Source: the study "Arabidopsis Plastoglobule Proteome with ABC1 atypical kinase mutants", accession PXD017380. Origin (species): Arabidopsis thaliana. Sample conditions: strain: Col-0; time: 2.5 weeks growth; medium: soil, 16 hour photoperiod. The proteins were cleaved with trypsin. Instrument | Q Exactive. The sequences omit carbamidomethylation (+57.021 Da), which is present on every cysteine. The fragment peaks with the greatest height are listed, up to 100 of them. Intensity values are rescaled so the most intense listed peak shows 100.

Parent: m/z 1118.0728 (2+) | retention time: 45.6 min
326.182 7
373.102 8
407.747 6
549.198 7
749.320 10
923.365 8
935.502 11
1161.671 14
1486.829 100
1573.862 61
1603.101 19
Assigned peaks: y(8) = 935.502; y(10) = 1161.671; y(13) = 1486.829; y(14) = 1573.862; b(6) = 549.198; b(8) = 749.320
Proposed sequence: ASMGSDLSPLDLINVQTFAQK, very likely, 90%
Chemical formula: C97H159N25O33S
Calculated mass: 2234.1253 Da
Mass error: +2.6 ppm
Matched intensity: 81%
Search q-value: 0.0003
Order taken from the database: A1-D6, P9-D11, N14-K21